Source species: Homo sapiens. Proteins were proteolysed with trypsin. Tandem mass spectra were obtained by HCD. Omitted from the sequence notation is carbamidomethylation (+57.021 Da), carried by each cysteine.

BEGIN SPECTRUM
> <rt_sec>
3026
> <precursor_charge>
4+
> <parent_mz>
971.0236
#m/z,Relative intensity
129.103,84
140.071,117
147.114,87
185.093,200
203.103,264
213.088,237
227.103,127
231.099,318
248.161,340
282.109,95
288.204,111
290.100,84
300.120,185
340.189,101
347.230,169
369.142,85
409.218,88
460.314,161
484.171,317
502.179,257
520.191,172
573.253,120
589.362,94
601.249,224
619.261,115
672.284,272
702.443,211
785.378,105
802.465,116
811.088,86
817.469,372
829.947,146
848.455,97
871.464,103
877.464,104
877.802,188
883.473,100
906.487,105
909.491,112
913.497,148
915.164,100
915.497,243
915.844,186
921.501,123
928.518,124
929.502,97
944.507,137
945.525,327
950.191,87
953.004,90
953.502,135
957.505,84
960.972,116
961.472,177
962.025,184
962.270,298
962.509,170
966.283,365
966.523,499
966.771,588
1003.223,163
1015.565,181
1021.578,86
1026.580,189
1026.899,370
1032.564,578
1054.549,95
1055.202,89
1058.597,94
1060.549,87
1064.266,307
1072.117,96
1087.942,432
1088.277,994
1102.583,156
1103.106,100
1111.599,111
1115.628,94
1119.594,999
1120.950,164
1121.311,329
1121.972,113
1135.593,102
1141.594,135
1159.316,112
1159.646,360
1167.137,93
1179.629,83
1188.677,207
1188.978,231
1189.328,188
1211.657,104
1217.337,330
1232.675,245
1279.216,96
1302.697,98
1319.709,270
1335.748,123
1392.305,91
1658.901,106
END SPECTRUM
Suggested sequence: ETSSDVALASHILTALREKQAPELSLSSQDLELVTK at M+1 (confidence 90%)
Modified residues: none
Chemical formula: C167H283N45O60
Backbone bonds with an ion: 21 of 35
Species: Homo sapiens
Measured neutral mass: 3880.065 Da (M+1 peak)
Residues whose order the peaks leave open: E1-T2, A9-R17, E18-K19, Q20-A21, P22-L24
Assigned peaks: y1-H2O 129.103, y1 147.114, a2 203.103, b2-H2O 213.088, int PE 227.103, b2 231.099, y2 248.161, int SSD 290.100, b3-H2O 300.120, int PEL 340.189, y3 347.230, y4 460.314, b5-H2O 502.179, b5 520.191, y5 589.362, b6-H2O 601.249, b6 619.261, b7-H2O 672.284, y6 702.443, b8-H2O 785.378, y7 817.469, y15++ 829.947, b17++ 883.473, y8-NH3 928.518, y17++ 929.502, y8 945.525, b27+++ 950.191, p-H2O++++ 966.283, p-NH3++++ 966.523, p-NH3++++ iso1 966.771, y28+++ 1026.580, y9 1032.564, y29+++ 1064.266, y30+++ 1087.942, y30+++ iso1 1088.277, y10-NH3 1102.583, b21-NH3++ 1103.106, b21++ 1111.599, y10 1119.594, y31+++ 1120.950, y32+++ 1159.316, y32+++ iso1 1159.646, b34+++ 1211.657, y34+++ 1217.337, y11 1232.675, y12-NH3 1302.697, y12 1319.709, y15 1658.901